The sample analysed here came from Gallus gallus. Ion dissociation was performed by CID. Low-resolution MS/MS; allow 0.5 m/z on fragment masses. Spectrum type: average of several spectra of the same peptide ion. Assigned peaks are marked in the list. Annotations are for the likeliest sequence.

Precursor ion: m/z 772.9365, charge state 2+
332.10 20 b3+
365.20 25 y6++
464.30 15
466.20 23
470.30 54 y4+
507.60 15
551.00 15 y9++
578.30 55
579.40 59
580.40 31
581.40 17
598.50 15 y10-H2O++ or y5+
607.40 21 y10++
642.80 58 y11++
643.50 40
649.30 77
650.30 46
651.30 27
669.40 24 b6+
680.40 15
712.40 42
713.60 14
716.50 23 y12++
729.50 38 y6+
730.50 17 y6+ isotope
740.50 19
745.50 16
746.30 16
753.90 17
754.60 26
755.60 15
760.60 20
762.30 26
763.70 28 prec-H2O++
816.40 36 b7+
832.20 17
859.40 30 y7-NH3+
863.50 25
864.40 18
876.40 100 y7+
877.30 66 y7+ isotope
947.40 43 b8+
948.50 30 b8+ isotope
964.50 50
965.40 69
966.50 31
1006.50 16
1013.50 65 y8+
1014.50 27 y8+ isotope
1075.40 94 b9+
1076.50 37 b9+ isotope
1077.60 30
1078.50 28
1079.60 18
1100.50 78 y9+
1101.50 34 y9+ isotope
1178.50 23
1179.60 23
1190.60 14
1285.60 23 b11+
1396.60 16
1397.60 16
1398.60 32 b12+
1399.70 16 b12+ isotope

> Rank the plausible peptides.
LFALSHFMQPLLK
Conf.: very high

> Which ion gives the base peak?
Ion y7+ is the peak at m/z 876.40: the last 7 residues (FMQPLLK), charge 1+.